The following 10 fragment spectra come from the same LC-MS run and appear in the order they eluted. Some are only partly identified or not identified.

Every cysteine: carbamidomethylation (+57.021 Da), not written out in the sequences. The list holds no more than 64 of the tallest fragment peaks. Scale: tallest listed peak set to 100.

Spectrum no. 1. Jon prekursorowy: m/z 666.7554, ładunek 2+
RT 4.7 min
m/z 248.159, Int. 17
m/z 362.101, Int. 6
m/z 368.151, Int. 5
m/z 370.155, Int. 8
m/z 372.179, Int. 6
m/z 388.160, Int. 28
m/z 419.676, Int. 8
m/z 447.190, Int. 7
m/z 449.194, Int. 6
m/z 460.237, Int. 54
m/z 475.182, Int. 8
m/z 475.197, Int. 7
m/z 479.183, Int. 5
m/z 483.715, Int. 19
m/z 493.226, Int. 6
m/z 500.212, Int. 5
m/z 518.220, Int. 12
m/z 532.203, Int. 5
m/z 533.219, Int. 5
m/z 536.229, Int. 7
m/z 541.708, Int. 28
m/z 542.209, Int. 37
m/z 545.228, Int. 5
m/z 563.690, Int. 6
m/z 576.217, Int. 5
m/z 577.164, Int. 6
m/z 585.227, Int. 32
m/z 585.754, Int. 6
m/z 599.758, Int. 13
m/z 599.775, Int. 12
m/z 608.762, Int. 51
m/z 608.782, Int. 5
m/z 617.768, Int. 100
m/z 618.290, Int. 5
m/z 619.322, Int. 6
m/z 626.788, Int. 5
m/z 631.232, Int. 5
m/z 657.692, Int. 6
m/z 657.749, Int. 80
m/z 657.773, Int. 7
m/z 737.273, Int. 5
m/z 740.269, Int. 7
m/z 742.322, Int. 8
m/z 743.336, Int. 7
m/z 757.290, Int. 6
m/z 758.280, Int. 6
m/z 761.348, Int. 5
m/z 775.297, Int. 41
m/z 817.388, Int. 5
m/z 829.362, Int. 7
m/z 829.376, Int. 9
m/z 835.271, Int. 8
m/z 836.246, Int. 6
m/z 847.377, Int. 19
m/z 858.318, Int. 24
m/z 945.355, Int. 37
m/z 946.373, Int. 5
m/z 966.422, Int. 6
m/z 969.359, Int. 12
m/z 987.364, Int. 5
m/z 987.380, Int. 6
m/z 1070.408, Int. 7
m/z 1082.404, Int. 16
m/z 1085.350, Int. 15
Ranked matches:
* YSHSGSSS(ph)PDTK (prob. 80%)
* YSHSGS(ph)SSPDTK (prob. 10%)
* YSHSGSS(ph)SPDTK (prob. 10%)
Protein match: Serine/arginine repetitive matrix protein 2 (SRRM2, Q9UQ35)
Position in protein: 967-978
Matched peaks for the first candidate: 248.159 is y2, 460.237 is y4, 858.318 is y8, 945.355 is y9, 1082.404 is y10, 541.708 is y10++, 585.227 is y11++, 388.160 is b3, 1085.350 is b10, 847.377 is y9-H3PO4, 576.217 is y11-H2O++, 775.297 is b8-H3PO4, 987.380 is b10-H3PO4, 617.768 is p-H3PO4++, 657.749 is p-H2O++, 542.209 is y10++ isotope

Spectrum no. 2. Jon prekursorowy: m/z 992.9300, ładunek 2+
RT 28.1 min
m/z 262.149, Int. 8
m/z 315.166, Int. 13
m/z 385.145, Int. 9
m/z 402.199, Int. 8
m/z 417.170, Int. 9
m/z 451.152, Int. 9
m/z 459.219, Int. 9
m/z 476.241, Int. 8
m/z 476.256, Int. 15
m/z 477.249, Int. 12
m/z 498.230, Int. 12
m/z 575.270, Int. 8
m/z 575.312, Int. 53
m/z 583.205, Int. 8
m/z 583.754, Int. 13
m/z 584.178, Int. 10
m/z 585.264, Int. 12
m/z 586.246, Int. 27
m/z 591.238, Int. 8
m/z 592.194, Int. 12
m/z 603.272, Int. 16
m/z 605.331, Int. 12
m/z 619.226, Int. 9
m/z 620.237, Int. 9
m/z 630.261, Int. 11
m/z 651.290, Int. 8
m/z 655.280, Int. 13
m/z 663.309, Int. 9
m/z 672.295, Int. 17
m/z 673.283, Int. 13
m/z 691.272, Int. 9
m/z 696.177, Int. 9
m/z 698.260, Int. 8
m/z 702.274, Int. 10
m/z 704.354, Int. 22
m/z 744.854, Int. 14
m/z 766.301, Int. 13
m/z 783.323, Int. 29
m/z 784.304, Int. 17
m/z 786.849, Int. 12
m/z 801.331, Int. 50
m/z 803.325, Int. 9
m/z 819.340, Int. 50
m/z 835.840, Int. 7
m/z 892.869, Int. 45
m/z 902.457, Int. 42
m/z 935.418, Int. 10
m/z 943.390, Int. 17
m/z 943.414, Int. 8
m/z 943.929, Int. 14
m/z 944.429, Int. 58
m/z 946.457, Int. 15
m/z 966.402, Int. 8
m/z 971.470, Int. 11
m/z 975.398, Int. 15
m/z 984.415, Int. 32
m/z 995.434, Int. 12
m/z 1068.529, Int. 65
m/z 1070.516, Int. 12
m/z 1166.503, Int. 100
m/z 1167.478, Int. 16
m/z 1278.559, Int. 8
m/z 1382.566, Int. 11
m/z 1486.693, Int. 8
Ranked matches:
* TVNSGGSSEPS(ph)PTEVDVSR (prob. 99%)
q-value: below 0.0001
Protein match: F-box only protein 38 (FBXO38, Q6PIJ6)
Position in protein: 730-748
Matched peaks: 262.149 is y2, 476.241 is y4, 575.312 is y5, 704.354 is y6, 902.457 is y8, 1166.503 is y10, 583.754 is y10++, 1382.566 is y12, 835.840 is y16++, 892.869 is y17++, 315.166 is b3, 402.199 is b4, 459.219 is b5, 603.272 is b7, 819.340 is b9, 971.470 is y9-H3PO4, 1068.529 is y10-H3PO4, 783.323 is y15-H2O++, 786.849 is y16-H3PO4++, 498.230 is b6-H2O, 585.264 is b7-H2O, 586.246 is b7-NH3, 672.295 is b8-H2O, 673.283 is b8-NH3, 801.331 is b9-H2O, 943.929 is p-H3PO4++, 984.415 is p-NH3++

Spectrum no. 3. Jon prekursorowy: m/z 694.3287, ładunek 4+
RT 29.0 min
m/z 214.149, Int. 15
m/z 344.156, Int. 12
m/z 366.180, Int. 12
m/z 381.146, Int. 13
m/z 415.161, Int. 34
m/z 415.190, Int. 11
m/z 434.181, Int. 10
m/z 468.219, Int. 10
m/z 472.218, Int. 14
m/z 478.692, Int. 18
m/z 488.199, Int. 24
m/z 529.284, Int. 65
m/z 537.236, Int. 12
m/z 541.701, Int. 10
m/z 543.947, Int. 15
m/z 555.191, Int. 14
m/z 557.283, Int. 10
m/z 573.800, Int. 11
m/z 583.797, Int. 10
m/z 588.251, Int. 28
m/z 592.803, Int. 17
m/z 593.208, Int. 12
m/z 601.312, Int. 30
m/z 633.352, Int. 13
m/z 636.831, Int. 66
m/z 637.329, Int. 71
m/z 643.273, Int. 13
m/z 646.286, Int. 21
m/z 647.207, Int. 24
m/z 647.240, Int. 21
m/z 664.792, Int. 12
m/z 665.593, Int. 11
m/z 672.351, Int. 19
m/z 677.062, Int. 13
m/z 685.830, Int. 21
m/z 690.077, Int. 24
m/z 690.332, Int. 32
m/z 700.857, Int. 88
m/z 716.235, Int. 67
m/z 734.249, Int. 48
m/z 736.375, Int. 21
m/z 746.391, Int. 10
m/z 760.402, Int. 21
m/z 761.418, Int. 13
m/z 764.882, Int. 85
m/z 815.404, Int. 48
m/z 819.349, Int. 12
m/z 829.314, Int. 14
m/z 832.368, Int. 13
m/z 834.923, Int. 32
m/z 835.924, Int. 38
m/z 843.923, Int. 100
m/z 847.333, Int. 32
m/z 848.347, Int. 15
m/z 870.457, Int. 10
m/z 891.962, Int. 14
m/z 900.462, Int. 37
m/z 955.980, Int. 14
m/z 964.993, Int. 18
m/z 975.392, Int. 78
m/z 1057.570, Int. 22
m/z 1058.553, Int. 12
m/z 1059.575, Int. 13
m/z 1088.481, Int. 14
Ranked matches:
* SHSS(ph)PASLQLGTGAGAAGSPAQQHAHLR (prob. 70%)
* SHS(ph)SPASLQLGTGAGAAGSPAQQHAHLR (prob. 20%)
* S(ph)HSSPASLQLGTGAGAAGSPAQQHAHLR (prob. 10%)
Protein match: WW domain-containing transcription regulator protein 1 (WWTR1, Q9GZV5)
Position in protein: 87-114
Matched peaks for the first candidate: 633.352 is y5, 761.418 is y6, 1057.570 is y9, 529.284 is y9++, 601.312 is y11++, 636.831 is y12++, 672.351 is y13++, 700.857 is y14++, 736.375 is y15++, 764.882 is y16++, 815.404 is y17++, 543.947 is y17+++, 843.923 is y18++, 900.462 is y19++, 647.207 is b6, 734.249 is b7, 847.333 is b8, 975.392 is b9, 488.199 is b9++, 1088.481 is b10, 592.803 is y11-NH3++, 834.923 is y18-H2O++, 891.962 is y19-NH3++, 955.980 is y20-NH3++, 381.146 is b4-H3PO4, 716.235 is b7-H2O, 829.314 is b8-H2O, 415.161 is b8-H2O++, 643.273 is b13-H2O++, 690.077 is p-NH3++++, 637.329 is y12++ isotope, 690.332 is p-NH3++++ isotope

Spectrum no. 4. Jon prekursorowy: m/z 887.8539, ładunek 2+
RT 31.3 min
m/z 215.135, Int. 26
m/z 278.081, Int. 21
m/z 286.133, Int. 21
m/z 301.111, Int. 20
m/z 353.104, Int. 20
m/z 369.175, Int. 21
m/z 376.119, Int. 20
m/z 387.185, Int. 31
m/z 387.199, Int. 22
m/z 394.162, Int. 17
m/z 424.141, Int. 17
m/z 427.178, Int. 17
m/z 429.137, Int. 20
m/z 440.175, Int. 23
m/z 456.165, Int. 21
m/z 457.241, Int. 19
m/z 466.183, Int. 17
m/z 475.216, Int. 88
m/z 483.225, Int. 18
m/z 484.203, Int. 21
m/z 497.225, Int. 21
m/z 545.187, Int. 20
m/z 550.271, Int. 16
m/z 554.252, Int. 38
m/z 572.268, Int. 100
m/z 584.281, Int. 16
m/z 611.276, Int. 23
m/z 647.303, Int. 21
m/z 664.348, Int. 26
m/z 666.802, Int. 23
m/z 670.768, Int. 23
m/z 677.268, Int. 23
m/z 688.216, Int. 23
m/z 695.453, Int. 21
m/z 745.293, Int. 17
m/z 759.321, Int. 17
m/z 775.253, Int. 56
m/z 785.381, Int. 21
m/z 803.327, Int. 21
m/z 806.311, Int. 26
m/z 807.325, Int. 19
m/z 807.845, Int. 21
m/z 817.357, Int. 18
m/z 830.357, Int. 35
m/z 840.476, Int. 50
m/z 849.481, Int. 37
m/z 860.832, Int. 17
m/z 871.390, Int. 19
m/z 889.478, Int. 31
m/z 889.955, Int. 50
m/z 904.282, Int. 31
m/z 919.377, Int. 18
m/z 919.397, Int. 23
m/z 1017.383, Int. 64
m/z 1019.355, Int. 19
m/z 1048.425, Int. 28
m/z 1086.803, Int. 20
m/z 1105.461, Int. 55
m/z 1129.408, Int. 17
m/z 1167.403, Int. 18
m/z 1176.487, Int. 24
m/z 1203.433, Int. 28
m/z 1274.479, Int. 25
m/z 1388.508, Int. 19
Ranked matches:
* DGLTNAGELESDSGS(ph)DK (prob. 85%)
* DGLTNAGELESDS(ph)GSDK (prob. 15%)
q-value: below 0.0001
Protein match: Polycomb complex protein BMI-1 (BMI1, P35226)
Position in protein: 241-257
Matched peaks for the first candidate: 429.137 is y3, 688.216 is y6, 775.253 is y7, 904.282 is y8, 1017.383 is y9, 1203.433 is y11, 1274.479 is y12, 1388.508 is y13, 745.293 is y14++, 830.357 is y16++, 387.185 is b4, 572.268 is b6, 475.216 is y5-H3PO4, 677.268 is y7-H3PO4, 806.311 is y8-H3PO4, 919.397 is y9-H3PO4, 1048.425 is y10-H3PO4, 1129.408 is y10-NH3, 1105.461 is y11-H3PO4, 1176.487 is y12-H3PO4, 369.175 is b4-H2O, 483.225 is b5-H2O, 484.203 is b5-NH3, 554.252 is b6-H2O, 611.276 is b7-H2O

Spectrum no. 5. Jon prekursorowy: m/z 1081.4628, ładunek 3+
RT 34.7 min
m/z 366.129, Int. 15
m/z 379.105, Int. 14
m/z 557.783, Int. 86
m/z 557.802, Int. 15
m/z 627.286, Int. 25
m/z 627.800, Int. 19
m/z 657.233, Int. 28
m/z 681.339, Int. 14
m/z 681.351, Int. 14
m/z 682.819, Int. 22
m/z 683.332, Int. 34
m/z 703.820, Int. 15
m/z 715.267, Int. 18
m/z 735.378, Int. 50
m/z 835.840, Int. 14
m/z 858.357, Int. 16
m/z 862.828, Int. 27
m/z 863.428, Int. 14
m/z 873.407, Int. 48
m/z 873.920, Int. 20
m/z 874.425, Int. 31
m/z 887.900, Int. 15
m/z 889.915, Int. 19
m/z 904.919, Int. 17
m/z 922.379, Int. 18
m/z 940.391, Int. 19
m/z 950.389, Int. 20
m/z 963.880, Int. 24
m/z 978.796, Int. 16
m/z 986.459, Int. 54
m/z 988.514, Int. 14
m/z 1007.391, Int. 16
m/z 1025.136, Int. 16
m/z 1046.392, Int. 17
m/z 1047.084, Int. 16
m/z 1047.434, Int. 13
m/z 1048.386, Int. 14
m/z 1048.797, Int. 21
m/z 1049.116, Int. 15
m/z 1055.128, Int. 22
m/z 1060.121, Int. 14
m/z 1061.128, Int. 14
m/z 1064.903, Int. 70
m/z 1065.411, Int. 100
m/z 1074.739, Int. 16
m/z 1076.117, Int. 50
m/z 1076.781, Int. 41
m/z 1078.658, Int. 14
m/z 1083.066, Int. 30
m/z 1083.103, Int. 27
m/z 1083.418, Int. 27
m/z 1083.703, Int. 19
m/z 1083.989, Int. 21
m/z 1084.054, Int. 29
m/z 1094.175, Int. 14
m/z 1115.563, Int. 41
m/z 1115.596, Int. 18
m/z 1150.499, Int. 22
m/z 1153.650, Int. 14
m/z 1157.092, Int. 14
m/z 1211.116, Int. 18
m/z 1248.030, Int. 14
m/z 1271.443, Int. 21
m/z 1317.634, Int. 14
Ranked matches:
* RHSVS(ph)EM(ox)TSCPEPQGFSDPPGQGPTGTFR (prob. 30%)
* RHS(ph)VSEM(ox)TSCPEPQGFSDPPGQGPTGTFR (prob. 30%)
* RHSVSEM(ox)TS(ph)CPEPQGFSDPPGQGPTGTFR (prob. 15%)
* RHSVSEM(ox)T(ph)SCPEPQGFSDPPGQGPTGTFR (prob. 15%)
Protein match: Proline-rich protein 5 (PRR5, P85299)
Position in protein: 280-308
Matched peaks for the first candidate: 735.378 is y7, 863.428 is y8, 557.783 is y11++, 873.407 is y17++, 986.459 is y19++, 1271.443 is b10, 963.880 is b16++, 1007.391 is b17++, 1064.903 is b18++, 1048.797 is p-H3PO4+++, 1060.121 is p-CH4SO+++, 1065.411 is b18++ isotope

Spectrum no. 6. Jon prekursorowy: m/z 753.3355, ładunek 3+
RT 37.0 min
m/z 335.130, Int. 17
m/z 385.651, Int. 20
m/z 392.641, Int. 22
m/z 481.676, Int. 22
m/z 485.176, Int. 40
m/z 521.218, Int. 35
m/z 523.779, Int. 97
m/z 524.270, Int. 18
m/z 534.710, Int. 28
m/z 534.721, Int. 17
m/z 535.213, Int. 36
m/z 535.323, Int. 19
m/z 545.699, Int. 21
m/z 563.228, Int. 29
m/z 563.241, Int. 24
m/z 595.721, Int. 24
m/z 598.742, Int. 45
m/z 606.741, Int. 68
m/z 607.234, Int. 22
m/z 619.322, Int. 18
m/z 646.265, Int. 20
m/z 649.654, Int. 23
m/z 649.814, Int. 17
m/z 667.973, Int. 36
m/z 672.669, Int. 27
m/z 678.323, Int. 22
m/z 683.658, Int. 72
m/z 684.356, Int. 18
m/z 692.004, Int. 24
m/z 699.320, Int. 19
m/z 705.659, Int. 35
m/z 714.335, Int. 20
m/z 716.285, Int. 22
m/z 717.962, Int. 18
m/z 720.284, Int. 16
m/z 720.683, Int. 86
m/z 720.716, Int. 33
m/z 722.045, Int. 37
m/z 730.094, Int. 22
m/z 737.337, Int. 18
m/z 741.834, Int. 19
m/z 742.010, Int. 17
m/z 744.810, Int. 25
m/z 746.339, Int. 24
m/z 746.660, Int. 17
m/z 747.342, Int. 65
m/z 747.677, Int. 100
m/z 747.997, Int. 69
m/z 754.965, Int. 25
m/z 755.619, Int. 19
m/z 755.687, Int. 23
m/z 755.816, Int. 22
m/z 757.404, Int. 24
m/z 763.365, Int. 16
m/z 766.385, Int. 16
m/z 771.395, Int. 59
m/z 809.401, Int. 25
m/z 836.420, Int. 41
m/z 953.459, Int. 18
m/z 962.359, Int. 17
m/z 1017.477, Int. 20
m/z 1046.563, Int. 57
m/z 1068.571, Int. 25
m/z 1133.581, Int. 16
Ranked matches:
* S(ph)HSPAHASNVGSPLSSPLSSMK (prob. 30%)
* SHS(ph)PAHASNVGSPLSSPLSSMK (prob. 25%)
* another sequence or form (prob. 45%)
Matched peaks for the first candidate: 836.420 is y8, 1046.563 is y10, 523.779 is y10++, 1133.581 is y11, 485.176 is b9++, 534.721 is b10++, 563.228 is b11++, 606.741 is b12++, 646.265 is b13-H2O++, 720.683 is p-H3PO4+++, 747.342 is p-H2O+++, 747.677 is p-NH3+++

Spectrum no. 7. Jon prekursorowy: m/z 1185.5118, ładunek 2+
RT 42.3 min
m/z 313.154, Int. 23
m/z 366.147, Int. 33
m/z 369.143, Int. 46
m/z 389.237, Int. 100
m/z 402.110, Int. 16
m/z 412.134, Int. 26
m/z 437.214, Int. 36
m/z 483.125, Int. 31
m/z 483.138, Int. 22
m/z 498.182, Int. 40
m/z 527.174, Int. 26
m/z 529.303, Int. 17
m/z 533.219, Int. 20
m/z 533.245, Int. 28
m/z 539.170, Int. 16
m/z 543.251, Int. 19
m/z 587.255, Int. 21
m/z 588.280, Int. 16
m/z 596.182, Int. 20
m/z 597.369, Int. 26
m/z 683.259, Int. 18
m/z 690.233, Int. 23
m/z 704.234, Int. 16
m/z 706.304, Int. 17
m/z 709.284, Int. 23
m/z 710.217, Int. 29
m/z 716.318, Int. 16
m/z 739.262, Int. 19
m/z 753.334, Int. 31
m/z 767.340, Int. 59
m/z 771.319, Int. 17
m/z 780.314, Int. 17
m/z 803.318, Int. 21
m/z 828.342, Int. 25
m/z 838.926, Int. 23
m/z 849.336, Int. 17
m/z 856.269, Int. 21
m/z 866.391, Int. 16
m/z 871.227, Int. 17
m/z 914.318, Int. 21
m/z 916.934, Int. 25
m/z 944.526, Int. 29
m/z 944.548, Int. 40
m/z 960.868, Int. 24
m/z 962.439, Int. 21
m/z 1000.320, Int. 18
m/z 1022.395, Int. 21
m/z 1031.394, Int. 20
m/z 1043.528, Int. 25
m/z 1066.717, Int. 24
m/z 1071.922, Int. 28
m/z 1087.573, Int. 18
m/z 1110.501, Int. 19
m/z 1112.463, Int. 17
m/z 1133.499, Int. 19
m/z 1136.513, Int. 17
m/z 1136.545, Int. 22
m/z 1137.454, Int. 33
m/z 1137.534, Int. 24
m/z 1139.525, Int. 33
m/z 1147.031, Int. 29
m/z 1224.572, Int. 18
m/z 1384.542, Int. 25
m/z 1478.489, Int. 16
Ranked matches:
* S(ph)IEEEQEQEEDGGSQLILEK (prob. 55%)
* SIEEEQEQEEDGGS(ph)QLILEK (prob. 5%)
* another sequence or form (prob. 40%)
Matched peaks for the first candidate: 389.237 is y3, 944.548 is y9, 539.170 is b4, 1136.513 is p-H3PO4++

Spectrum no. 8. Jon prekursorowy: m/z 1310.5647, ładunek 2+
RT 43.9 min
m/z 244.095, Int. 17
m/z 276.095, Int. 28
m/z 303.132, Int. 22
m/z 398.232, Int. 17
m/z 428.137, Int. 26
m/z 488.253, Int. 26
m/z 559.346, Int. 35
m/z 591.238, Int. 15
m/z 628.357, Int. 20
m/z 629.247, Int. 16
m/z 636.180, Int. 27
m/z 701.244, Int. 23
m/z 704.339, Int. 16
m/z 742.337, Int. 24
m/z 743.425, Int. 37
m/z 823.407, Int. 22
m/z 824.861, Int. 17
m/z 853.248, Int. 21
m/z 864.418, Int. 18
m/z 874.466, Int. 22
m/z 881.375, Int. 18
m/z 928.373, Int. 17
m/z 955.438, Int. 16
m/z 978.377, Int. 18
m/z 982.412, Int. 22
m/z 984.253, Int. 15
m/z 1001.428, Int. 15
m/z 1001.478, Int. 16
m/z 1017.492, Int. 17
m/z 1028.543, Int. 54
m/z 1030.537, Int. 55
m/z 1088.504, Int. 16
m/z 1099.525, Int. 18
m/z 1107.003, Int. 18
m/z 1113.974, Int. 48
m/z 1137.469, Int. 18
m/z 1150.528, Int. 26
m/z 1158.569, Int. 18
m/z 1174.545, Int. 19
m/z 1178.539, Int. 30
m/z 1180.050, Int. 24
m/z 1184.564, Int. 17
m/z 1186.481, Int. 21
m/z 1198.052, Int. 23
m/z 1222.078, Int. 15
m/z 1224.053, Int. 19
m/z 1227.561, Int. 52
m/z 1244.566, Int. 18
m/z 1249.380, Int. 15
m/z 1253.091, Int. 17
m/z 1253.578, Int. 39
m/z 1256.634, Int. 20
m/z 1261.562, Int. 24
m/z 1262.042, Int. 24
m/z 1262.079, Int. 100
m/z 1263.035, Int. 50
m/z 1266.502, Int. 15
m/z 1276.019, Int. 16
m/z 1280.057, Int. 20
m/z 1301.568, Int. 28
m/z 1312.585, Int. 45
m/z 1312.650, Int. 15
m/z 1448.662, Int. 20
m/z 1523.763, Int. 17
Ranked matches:
* S(ph)PGSGSQSSGWHEVEPGMPSPTTLK (prob. 90%)
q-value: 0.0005
Protein match: Nuclear factor 1 A-type (NFIA, Q12857)
Position in protein: 300-324
Matched peaks: 559.346 is y5, 743.425 is y7, 874.466 is y8, 1028.543 is y10, 1256.634 is y12, 1178.539 is y23++, 628.357 is y6-H2O, 1137.469 is b12-H3PO4, 1266.502 is b13-H3PO4, 824.861 is b17-H3PO4++, 982.412 is b20-H3PO4++, 1261.562 is p-H3PO4++, 1301.568 is p-H2O++

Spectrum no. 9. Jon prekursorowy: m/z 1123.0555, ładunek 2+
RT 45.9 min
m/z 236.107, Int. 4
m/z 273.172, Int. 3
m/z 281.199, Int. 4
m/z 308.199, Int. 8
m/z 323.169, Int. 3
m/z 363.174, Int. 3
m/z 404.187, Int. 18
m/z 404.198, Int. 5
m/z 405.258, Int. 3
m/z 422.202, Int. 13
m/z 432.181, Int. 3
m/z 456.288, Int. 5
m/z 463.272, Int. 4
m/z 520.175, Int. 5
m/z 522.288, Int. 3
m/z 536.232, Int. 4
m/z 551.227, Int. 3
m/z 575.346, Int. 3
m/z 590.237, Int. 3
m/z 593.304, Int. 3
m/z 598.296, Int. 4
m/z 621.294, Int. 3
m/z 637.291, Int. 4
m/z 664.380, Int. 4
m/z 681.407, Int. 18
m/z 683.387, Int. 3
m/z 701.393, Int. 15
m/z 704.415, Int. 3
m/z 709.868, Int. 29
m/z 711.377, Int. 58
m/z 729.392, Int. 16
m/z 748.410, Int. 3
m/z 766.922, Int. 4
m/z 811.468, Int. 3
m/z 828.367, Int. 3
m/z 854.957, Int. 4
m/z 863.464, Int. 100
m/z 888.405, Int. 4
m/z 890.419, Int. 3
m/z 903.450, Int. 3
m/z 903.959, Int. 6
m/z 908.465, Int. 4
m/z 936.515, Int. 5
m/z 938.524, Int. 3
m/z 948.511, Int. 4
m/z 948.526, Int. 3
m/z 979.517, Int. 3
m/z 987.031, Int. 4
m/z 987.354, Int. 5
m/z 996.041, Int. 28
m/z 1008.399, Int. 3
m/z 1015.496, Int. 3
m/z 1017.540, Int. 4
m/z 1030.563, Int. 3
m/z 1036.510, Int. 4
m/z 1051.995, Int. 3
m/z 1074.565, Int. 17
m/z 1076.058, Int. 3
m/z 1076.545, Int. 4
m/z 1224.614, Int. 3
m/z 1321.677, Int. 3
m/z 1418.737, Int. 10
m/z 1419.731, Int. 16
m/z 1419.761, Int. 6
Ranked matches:
* S(ph)SPPAPPLPPGSGSPGTPQALPR (prob. 60%)
* SS(ph)PPAPPLPPGSGSPGTPQALPR (prob. 30%)
Protein match: SH3 domain-binding protein 1 (SH3BP1, Q9Y3L3)
Position in protein: 585-607
Matched peaks for the first candidate: 456.288 is y4, 681.407 is y6, 936.515 is y9, 1224.614 is y13, 1321.677 is y14, 1418.737 is y15, 709.868 is y15++, 863.464 is y18++, 996.041 is y21++, 520.175 is b5, 664.380 is y6-NH3, 854.957 is y18-NH3++, 938.524 is y20-H2O++, 987.031 is y21-H2O++, 1030.563 is y22-H2O++, 422.202 is b5-H3PO4, 729.392 is b8-H3PO4, 1419.731 is y15 isotope

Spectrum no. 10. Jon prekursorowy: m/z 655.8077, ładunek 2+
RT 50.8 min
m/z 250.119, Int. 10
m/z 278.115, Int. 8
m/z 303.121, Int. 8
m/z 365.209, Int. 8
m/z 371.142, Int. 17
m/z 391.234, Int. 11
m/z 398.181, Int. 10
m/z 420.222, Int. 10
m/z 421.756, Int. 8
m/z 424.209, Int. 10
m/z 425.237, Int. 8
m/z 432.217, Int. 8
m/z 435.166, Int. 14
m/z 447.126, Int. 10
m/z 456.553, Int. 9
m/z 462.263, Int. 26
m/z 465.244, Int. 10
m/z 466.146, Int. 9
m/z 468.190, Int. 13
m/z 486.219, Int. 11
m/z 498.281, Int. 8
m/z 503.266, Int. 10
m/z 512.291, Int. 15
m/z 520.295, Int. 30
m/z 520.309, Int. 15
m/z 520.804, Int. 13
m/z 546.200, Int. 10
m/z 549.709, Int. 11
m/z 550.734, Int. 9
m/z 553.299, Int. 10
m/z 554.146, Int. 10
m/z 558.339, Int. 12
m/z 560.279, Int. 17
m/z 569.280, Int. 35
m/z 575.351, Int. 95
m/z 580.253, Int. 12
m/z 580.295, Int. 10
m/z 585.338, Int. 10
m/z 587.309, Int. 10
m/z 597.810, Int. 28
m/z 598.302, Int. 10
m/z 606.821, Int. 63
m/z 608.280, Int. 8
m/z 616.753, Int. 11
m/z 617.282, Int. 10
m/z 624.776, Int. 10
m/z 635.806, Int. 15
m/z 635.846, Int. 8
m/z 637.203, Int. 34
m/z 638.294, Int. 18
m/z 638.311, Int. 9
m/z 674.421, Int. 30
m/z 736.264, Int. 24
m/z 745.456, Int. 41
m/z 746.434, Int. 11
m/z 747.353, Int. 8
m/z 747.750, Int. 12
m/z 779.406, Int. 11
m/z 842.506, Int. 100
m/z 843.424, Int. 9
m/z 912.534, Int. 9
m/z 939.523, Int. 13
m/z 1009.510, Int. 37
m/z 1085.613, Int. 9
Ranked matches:
* (ac)-MQS(ph)PAVLVTSR (prob. 99%)
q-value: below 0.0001
Protein match: HCLS1-binding protein 3 (HS1BP3, Q53T59)
Position in protein: 1-11
Matched peaks: 462.263 is y4, 575.351 is y5, 674.421 is y6, 745.456 is y7, 842.506 is y8, 421.756 is y8++, 1009.510 is y9, 569.280 is y10++, 637.203 is b5, 736.264 is b6, 520.295 is y10-H3PO4++, 560.279 is y10-H2O++, 371.142 is b3-H3PO4, 468.190 is b4-H3PO4, 638.294 is b6-H3PO4, 606.821 is p-H3PO4++, 435.166 is int(S(ph)PAV)

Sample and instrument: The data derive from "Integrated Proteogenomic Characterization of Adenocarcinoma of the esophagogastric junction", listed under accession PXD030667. The biological source of the sample is Homo sapiens. Proteogenomic study of adenocarcinoma of the esophagogastric junction (AEG), profiling the proteome and phosphoproteome of tumor tissues and paired normal adjacent tissues from 103 untreated patients. Tumor versus normal differences and proteomic subtypes of tumors were examined. Digestion enzyme: trypsin. The instrument was autoflex.